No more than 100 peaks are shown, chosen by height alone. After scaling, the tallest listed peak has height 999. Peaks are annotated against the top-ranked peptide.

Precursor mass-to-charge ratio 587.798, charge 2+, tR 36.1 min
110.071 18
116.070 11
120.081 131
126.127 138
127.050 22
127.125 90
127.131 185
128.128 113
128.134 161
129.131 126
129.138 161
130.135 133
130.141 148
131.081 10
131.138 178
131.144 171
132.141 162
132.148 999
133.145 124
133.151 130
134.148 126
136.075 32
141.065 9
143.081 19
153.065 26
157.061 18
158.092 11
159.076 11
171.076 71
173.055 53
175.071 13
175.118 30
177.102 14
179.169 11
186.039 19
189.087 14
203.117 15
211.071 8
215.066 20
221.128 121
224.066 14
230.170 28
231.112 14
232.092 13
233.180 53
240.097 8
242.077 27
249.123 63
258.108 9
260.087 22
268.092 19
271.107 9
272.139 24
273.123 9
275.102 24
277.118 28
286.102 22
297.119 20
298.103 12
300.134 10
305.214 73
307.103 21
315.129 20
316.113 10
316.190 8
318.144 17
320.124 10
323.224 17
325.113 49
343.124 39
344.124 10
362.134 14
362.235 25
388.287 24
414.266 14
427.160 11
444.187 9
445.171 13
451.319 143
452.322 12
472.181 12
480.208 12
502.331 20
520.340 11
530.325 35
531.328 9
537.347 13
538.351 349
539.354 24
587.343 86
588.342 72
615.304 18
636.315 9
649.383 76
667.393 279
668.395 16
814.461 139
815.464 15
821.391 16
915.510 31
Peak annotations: 451.32 is y1 +K(+304.21) | 538.35 is y2 +S | 667.39 is y3 +E | 814.46 is y4 +F | 915.51 is y5 +T | 173.06 is b2 +GD | 260.09 is b3 +S | 520.34 is y2-18 | 649.38 is y3-18 | 242.08 is b3-18 | 343.12 is b4-18 | 232.09 is a3 | 171.08 is int ST-18 | 189.09 is int ST | 221.13 is int TF-28 | 231.11 is int TF-18 | 249.12 is int TF | 277.12 is int FE | 120.08 is immonium F | 305.21 is tag ion | 126.13 is reporter | 127.13 is reporter | 127.13 is reporter | 128.13 is reporter | 128.13 is reporter | 129.13 is reporter | 129.14 is reporter | 130.14 is reporter | 130.14 is reporter | 131.14 is reporter | 131.14 is reporter | 132.14 is reporter | 132.15 is reporter | 133.15 is reporter | 133.15 is reporter | 134.15 is reporter | 344.12 is b4-18+i | 452.32 is y1+i | 539.35 is y2+i | 668.40 is y3+i | 815.46 is y4+i
Interpretation: GDSTFESK(+304.21)
How sure: secure, 99%
Runners-up: none
Elemental formula: C44[13C]7H80N10[15N]2O19
Theoretical neutral mass: 1173.5838 Da
Intensity explained: 81%
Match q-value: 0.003

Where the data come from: Sample source (organism): Homo sapiens. The digest was prepared with trypsin. Mass spectrometer Orbitrap Exploris 480, fragmentation HCD.